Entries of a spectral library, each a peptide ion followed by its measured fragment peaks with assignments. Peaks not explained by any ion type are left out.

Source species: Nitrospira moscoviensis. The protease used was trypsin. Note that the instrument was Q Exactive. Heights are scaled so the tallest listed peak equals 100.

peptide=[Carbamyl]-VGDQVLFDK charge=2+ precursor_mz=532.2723
84.081, 6 imm. K-NH3;
86.097, 7 imm. L/I;
88.039, 4 imm. D;
101.071, 9 imm. Q;
115.086, 100 a1+;
120.080, 6 imm. F;
129.102, 10 y1-H2O+;
130.086, 6 y1-NH3+;
143.081, 34 b1+;
147.112, 16 y1+;
173.055, 3 int. GD;
185.164, 2 int. VL-CO;
200.102, 3 b2+;
213.159, 3 int. VL;
228.133, 3 int. QV;
244.091, 7 int. DQ;
244.128, 3 y2-H2O+;
262.138, 21 y2+;
301.113, 20 int. GDQ;
315.128, 3 b3+;
343.160, 4 int. DQV;
366.206, 2 y6-H2O++;
376.186, 3 int. LFD;
400.180, 16 int. GDQV;
409.205, 28 y3+;
522.289, 21 y4+;
621.355, 6 y5+;
732.387, 4 y6-NH3+;
749.411, 4 y6+;
864.434, 3 y7+;
921.461, 16 y8+
ID confidence: 0.85

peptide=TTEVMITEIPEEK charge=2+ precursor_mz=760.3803
130.086, 14 y1-NH3+;
175.106, 12 a2+;
185.091, 40 b2-H2O+;
203.102, 19 b2+;
229.118, 8 int. EV;
231.095, 10 int. TE;
258.143, 9 y2-H2O+;
276.154, 19 y2+;
314.132, 45 b3-H2O+;
330.166, 6 int. TEV;
332.143, 19 b3+;
356.144, 15 int. PEE;
403.213, 7 a4+;
431.212, 11 b4+;
475.221, 11 int. MITE;
484.243, 7 y4-H2O+;
502.248, 100 y4+;
615.328, 14 y5+;
744.366, 6 y6+;
845.410, 20 y7+;
1089.541, 10 y9+
ID confidence: 0.99

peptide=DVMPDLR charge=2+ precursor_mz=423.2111
70.066, 26 imm. P;
72.081, 36 imm. V;
86.097, 35 imm. L/I;
88.040, 5 a1+;
104.053, 48 imm. M;
158.092, 6 y1-NH3+;
175.118, 20 y1+;
187.107, 100 a2+;
213.086, 6 int. PD;
215.102, 36 b2+;
250.644, 10 y4++;
288.201, 91 y2+;
403.225, 7 y3+;
500.280, 24 y4+;
631.319, 11 y5+
ID confidence: 0.98

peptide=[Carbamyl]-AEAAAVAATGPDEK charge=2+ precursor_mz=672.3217
102.055, 11 imm. E;
115.050, 39 b1+;
173.091, 12 int. AT;
201.086, 24 int. EA;
214.118, 20 int. AAA;
244.092, 69 b2+;
276.152, 21 y2+;
315.128, 100 b3+;
371.153, 14 int. TGPD;
386.165, 84 b4+;
457.200, 42 b5+;
488.231, 30 y4+;
545.253, 30 y5+;
646.298, 24 y6+;
788.375, 17 y8+;
887.436, 15 y9+;
958.469, 15 y10+
ID confidence: 0.90